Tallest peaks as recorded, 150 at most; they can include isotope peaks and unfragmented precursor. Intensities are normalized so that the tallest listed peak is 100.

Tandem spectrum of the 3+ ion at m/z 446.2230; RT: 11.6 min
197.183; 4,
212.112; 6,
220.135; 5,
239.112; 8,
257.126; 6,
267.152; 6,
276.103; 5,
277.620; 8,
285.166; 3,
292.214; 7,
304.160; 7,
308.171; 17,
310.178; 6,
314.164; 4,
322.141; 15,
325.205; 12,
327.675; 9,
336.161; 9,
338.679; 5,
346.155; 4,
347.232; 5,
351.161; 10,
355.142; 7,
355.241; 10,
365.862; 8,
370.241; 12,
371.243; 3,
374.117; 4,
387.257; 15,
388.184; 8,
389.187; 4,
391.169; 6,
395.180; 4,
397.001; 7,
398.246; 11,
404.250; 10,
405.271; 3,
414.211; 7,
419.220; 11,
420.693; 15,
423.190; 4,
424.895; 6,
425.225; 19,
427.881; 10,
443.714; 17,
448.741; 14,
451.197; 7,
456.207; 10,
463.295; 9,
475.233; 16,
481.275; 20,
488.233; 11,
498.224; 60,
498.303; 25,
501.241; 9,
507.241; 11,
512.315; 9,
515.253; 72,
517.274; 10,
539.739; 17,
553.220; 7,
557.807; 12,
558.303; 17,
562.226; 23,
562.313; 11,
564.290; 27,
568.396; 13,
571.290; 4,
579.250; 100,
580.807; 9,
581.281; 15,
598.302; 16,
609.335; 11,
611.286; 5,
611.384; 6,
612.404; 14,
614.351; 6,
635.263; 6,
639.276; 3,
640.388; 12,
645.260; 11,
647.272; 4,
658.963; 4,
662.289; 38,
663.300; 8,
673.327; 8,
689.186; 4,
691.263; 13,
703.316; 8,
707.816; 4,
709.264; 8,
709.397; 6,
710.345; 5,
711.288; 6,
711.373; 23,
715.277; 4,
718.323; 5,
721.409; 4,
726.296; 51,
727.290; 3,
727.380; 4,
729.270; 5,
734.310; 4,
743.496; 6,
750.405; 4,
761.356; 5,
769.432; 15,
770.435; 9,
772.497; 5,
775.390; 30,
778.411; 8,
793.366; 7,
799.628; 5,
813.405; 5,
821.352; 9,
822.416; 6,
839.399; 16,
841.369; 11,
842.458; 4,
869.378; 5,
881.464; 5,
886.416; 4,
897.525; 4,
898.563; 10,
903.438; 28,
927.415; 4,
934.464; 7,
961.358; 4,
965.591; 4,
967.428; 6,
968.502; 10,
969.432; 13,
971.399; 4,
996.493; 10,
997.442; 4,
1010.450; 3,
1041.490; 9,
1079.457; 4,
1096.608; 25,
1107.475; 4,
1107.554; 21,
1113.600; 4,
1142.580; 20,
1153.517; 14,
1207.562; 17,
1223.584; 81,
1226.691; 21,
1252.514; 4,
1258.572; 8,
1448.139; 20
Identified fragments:
304.160  y2 +ER
451.197  y3 +M(ox)
579.250  y4 +Q
726.296  y5 +M(ox)
967.428  y7 +QL
1223.584  y9 +KQ
370.241  b3 +LKQ
498.303  b4 +Q
611.384  b5 +L
515.253  y4-CH4SO
562.226  y4-NH3
662.289  y5-CH4SO
709.264  y5-NH3
355.142  y5-NH3++
821.352  y6-H2O
539.739  y8-NH3++
481.275  b4-NH3
424.895  prec-CH4SO+++
371.243  b3 isotope
Call: LKQQLM(ox)QM(ox)ER
Confidence: 0.90
Also possible: none close
Mods: oxidation on M6 and oxidation on M8 | Elemental formula: C54H97N17O18S2 | Calculated monoisotopic mass: 1335.6639 Da | Error: -12.5 ppm | Cleavages seen: 7 of 9 | Species: Homo sapiens | Neutral mass: 1335.647 Da | Residues whose order the peaks leave open: K2-Q3, E9-R10

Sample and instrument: Taxonomy: Homo sapiens. Experimental condition: material: esophageal biopsy. Cleavage enzyme: trypsin. Run on timsTOF Pro 2.